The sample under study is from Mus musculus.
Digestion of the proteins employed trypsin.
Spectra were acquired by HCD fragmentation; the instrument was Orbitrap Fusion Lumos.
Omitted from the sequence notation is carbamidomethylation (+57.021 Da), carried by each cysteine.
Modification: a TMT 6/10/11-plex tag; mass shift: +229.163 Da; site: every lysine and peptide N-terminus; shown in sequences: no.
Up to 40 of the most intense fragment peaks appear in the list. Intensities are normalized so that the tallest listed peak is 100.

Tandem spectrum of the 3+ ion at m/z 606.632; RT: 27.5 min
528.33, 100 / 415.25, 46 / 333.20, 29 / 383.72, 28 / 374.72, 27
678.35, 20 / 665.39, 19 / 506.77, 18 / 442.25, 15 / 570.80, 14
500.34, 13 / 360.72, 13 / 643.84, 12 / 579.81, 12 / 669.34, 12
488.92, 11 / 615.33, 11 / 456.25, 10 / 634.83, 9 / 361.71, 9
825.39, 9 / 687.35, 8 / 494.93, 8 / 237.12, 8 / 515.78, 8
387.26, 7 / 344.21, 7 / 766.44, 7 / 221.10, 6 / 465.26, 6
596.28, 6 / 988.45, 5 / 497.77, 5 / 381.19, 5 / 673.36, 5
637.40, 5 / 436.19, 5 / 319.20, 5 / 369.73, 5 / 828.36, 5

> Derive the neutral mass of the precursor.
With 1.00728 as the proton mass, (m/z − 1.00728) × 3 = 1816.874 Da.

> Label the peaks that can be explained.
344.21,b1+ +N
415.25,b2+ +A
528.33,b3+ +I
665.39,b4+ +H
333.20,b4++
766.44,b5+ +T
383.72,b5++
465.26,b6++ +Y
515.78,b7++ +T
579.81,b8++ +Q
615.33,b9++ +A
643.84,b10++ +G
687.35,b11++ +S
381.19,y4-CH4SO+
596.28,y7-CH4SO+
825.39,y9-CH4SO+
436.19,y9-H2O++
988.45,y10-CH4SO+
374.72,b5-H2O++
456.25,b6-H2O++
506.77,b7-H2O++
570.80,b8-H2O++
634.83,b10-H2O++
678.35,b11-H2O++
387.26,a2+
500.34,a3+
637.40,a4+

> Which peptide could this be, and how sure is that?
NAIHTYTQAGSHM[Oxidation]AA
Assignment confidence: 0.95